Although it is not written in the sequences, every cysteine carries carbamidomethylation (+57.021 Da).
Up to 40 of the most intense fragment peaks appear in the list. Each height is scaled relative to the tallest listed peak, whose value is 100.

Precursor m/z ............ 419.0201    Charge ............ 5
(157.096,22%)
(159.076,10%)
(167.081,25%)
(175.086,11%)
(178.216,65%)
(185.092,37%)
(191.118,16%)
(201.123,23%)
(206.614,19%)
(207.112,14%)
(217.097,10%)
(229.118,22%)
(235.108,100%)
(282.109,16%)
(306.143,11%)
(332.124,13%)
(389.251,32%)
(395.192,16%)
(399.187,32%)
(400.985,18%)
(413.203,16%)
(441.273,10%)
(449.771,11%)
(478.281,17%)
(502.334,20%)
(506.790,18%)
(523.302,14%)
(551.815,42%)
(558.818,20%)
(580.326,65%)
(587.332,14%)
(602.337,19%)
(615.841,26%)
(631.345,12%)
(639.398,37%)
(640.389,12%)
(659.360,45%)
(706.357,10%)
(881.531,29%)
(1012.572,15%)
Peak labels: y2 +K[GG]K = 389.251, y3 +L = 502.334, y4 +H = 639.398, y5 +K[GG] = 881.531, y5 2+ = 441.273, y6 +M = 1012.572, y6 2+ = 506.790, y7 2+ +F = 580.326, y8 2+ +A = 615.841, y9 2+ +S = 659.360, b2 +LD = 229.118, b4 +PS = 413.203, b4-H2O = 395.192, a2 = 201.123, internal-FSA = 306.143, internal-DPSV = 399.187
Leading candidate: LDPSVDFSAFMK[GG]HLK[GG]K (prob. 90%)
Mods: a diglycine remnant of ubiquitin on K12 and a diglycine remnant of ubiquitin on K15 | Monoisotopic mass: 2090.0619 Da | Precursor mass error: +1.1 ppm | Share of listed intensity explained: 43% | Bonds covered: 10 of 15 | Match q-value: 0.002 | Protein: E3 ubiquitin-protein ligase RNF213 (RNF213, Q63HN8) | Protein positions: 1479-1494 | Taxon: Homo sapiens | Measured neutral mass: 2090.064 Da

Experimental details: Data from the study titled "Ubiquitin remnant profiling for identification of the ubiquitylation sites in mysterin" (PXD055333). The sample material stems from Homo sapiens. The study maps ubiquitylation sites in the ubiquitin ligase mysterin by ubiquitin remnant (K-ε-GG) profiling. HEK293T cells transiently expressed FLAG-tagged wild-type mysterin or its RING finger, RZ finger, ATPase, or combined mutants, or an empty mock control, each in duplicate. The sample: strain: HEK293T; material: cells; genotype: mysterin wild type overexpression; extract: K-ε-GG ubiquitin remnant peptide enrichment. Digestion enzyme: trypsin. For these measurements the instrument was Orbitrap Fusion Lumos and fragmentation was done by HCD.